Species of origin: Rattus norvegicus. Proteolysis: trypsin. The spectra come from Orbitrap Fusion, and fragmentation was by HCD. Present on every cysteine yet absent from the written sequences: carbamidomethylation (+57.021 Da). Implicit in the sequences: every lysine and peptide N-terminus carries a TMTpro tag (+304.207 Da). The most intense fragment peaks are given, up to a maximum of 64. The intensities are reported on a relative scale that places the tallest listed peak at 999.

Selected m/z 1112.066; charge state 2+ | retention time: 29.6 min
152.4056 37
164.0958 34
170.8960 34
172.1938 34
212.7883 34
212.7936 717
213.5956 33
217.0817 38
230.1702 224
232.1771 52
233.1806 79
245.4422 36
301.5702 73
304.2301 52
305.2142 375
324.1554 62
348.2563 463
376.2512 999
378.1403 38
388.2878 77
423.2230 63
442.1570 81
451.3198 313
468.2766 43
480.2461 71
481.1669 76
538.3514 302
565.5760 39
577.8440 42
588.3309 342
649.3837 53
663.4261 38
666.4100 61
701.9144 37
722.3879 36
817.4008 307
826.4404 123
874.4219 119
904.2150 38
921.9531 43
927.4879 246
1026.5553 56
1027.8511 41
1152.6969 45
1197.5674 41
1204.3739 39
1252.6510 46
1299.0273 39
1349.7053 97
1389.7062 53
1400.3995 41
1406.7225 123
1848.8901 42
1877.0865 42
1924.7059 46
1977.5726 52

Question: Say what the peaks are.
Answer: [(451.32, "y1 +K"), (538.35, "y2 +S"), (666.41, "y3 +Q"), (826.44, "y4 +C"), (927.49, "y5 +T"), (1026.56, "y6 +V"), (1252.65, "y8 +PE"), (1349.71, "y9 +P"), (1406.72, "y10 +G"), (376.25, "b1 +A"), (588.33, "b3 +PD"), (817.40, "b6 +GGD"), (874.42, "b7 +G"), (1197.57, "b10 +PPE"), (649.38, "y3-NH3"), (1389.71, "y10-NH3"), (348.26, "a1"), (324.16, "int. PPE"), (423.22, "int. PPEV"), (442.16, "int. PDGGD"), (305.21, "whole tag")]

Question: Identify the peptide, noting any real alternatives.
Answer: APDGGDGPPEVTCQSK
Probability: 99%

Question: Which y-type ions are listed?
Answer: y1, y2, y3, y4, y5, y6, y8, y9 and y10.

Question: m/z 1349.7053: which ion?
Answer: That peak, m/z 1349.7053, is y9: the last 9 residues (PPEVTCQSK), charge 1+.

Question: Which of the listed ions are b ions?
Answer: b1, b3, b6, b7 and b10.